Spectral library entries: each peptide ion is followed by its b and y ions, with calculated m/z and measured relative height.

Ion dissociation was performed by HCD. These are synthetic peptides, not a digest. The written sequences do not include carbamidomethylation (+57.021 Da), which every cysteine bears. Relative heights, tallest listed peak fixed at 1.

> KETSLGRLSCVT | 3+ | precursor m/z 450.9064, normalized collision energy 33
120.066:1.00 = y1; 219.134:0.06 = y2;
258.145:0.10 = b2; 359.193:0.05 = b3;
386.719:0.08 = b7^2; 443.261:0.07 = b8^2;
446.225:0.13 = b4; 486.777:0.41 = b9^2;
547.287:0.03 = y10^2; 559.309:0.05 = b5;
566.793:0.60 = b10^2; 616.327:0.05 = b11^2;
616.330:0.05 = b6; 772.431:0.03 = b7;
972.547:0.03 = b9

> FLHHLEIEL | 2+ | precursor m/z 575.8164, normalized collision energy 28
132.102:0.29 = y1; 261.145:0.12 = y2;
324.684:0.02 = b5^2; 374.229:0.05 = y3;
389.206:0.40 = b6^2; 398.219:0.09 = b3;
445.740:0.40 = y7^2; 445.748:0.40 = b7^2;
503.271:0.01 = y4; 510.269:0.57 = b8^2;
535.278:0.12 = b4; 648.362:0.19 = b5;
753.414:0.05 = y6; 777.404:1.00 = b6;
890.473:0.67 = y7; 890.488:0.67 = b7;
1019.531:0.36 = b8

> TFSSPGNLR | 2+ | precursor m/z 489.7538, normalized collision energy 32
175.119:0.07 = y1; 249.123:0.32 = b2;
278.664:0.13 = y5^2; 288.203:0.01 = y2;
322.180:0.01 = y6^2; 336.155:0.06 = b3;
402.246:0.01 = y3; 423.187:0.01 = b4;
459.267:0.06 = y4; 520.240:0.01 = b5;
556.320:0.94 = y5; 643.352:0.22 = y6;
730.384:1.00 = y7; 877.453:0.03 = y8

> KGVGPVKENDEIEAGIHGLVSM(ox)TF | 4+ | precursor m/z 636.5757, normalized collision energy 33
166.086:1.00 = y1; 186.124:0.04 = b2;
267.134:0.41 = y2; 285.192:0.08 = b3;
342.214:0.06 = b4; 398.240:0.03 = b8^2;
439.266:0.01 = b5; 455.261:0.05 = b9^2;
512.775:0.13 = b10^2; 538.335:0.13 = b6;
577.296:0.16 = b11^2; 591.976:0.16 = b17^3;
610.983:0.55 = b18^3; 633.838:0.14 = b12^2;
648.678:0.33 = b19^3; 681.701:0.20 = b20^3;
698.359:0.12 = b13^2; 710.711:0.11 = b21^3;
733.878:0.04 = b14^2; 759.723:0.02 = b22^3;
762.389:0.12 = b15^2; 793.406:0.01 = b23^3;
818.931:0.06 = b16^2; 887.460:0.04 = b17^2;
909.515:0.02 = b9; 915.971:0.07 = b18^2;
972.513:0.08 = b19^2; 1022.047:0.06 = b20^2;
1024.542:0.02 = b10; 1065.563:0.02 = b21^2;
1139.081:0.01 = b22^2; 1153.585:0.02 = b11

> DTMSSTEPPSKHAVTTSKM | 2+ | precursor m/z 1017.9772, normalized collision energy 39
150.058:0.02 = y1; 217.082:1.00 = b2;
278.153:0.50 = y2; 348.122:0.37 = b3;
365.185:0.29 = y3; 435.154:0.50 = b4;
466.233:0.15 = y4; 522.186:0.03 = b5;
567.281:0.24 = y5; 593.816:0.06 = y11^2;
623.234:0.02 = b6; 642.342:0.21 = y12^2;
666.349:0.10 = y6; 685.306:0.02 = b13^2;
737.386:0.14 = y7; 752.277:0.02 = b7;
874.445:0.27 = y8; 1002.540:0.07 = y9;
1089.572:0.06 = y10; 1186.625:0.12 = y11;
1283.678:0.48 = y12

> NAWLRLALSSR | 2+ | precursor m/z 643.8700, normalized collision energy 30
175.119:1.00 = y1; 186.087:0.40 = b2;
262.151:0.18 = y2; 349.183:0.30 = y3;
372.167:0.51 = b3; 401.748:0.05 = y7^2;
458.290:0.13 = y8^2; 462.267:0.26 = y4;
485.251:0.14 = b4; 533.304:0.39 = y5;
551.330:0.15 = y9^2; 586.849:0.15 = y10^2;
641.352:0.29 = b5; 646.388:0.72 = y6;
754.436:0.05 = b6; 825.473:0.28 = b7;
938.557:0.35 = b8; 1025.589:0.28 = b9;
1112.621:0.48 = b10

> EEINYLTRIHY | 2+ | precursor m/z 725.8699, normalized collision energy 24
182.081:0.27 = y1; 259.092:0.26 = b2;
319.140:0.13 = y2; 372.177:0.09 = b3;
596.827:0.20 = y9^2; 661.349:0.07 = y10^2;
689.373:1.00 = y5; 802.457:0.12 = y6;
965.520:0.11 = y7; 1079.563:0.20 = y8;
1132.600:0.13 = b9